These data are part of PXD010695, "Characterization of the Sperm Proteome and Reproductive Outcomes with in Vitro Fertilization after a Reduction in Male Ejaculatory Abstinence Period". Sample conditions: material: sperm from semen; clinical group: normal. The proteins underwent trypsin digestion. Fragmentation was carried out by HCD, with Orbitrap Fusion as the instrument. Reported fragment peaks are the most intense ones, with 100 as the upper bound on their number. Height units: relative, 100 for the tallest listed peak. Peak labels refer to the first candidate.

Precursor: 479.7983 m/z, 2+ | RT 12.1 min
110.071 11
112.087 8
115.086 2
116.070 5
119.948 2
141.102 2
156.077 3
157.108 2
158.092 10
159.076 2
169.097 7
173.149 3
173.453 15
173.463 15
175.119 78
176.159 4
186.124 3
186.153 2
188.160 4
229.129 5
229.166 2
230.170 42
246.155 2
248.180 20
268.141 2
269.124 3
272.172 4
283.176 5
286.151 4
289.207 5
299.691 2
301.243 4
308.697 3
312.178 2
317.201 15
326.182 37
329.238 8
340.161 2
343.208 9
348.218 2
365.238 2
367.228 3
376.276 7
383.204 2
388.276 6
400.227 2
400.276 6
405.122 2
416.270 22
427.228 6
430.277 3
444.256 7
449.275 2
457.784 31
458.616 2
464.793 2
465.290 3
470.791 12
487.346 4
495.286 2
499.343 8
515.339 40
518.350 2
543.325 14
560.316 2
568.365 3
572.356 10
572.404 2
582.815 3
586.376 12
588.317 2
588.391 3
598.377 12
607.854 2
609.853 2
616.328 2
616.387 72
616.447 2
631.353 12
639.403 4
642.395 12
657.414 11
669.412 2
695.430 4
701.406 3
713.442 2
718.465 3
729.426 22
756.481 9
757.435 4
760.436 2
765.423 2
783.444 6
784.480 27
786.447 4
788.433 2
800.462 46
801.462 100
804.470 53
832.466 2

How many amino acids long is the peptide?
It contains 7 residues.

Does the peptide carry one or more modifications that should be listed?
Yes, list a TMT 6/10/11-plex tag on the N-terminus.

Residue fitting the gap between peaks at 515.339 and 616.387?
Gap of 101.048 observed, consistent with residue mass 101.048 for threonine (T).

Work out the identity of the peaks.
175.119  y1
616.387  b4
230.170  intact tag
515.339  b3
326.182  y3-NH3
784.480  b6
416.270  b2
317.201  b1
543.325  y5
470.791  p-H2O 2+
598.377  b4-H2O
642.395  y6
158.092  y1-NH3
343.208  y3
756.481  a6
112.087  immonium R-NH3
444.256  y4
388.276  a2
427.228  y4-NH3
229.129  y2-NH3
289.207  a1
487.346  a3
695.430  b5-H2O
588.391  a4
713.442  b5
157.108  y1-H2O
246.155  y2

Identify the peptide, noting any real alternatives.
  (+229.16)-SVVTPAR (confidence 0.99)
Likely also present: (+229.16)-VAVSAQR/2 at m/z 480.30, with b2 400.276, b3 499.343, y5 560.316, b4 586.376, y6 631.353, b5 657.414